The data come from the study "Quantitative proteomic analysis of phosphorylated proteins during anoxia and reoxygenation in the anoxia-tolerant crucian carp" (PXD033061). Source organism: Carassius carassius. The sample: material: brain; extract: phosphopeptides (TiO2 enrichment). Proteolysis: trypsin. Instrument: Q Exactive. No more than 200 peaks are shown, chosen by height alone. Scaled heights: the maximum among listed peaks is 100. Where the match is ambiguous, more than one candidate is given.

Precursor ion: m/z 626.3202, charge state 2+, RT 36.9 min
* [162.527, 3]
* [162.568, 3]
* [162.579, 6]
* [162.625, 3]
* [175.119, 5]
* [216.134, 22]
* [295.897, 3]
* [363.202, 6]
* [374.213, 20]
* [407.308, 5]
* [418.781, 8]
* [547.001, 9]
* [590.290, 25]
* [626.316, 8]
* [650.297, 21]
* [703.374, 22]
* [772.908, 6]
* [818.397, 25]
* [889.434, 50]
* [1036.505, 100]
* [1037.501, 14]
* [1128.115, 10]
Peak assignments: 1036.505: y10+, 889.434: y9+, 590.290: y6+, 818.397: y8+, 703.374: y7+, 216.134: b2+, 374.213: y4+, 1037.501: y10+ iso1, 626.316: parent++, 363.202: b3+, 175.119: y1+
Proposed sequence: SKFADLTDAAGR - 0.99
Mods: none; Elemental formula: C53H86N16O19; Calculated monoisotopic mass: 1250.6255 Da; Mass error: +0.3 ppm; Intensity explained: 80%; Backbone bonds with an ion: 7 of 11; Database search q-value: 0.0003; Observed mass: 1250.626 Da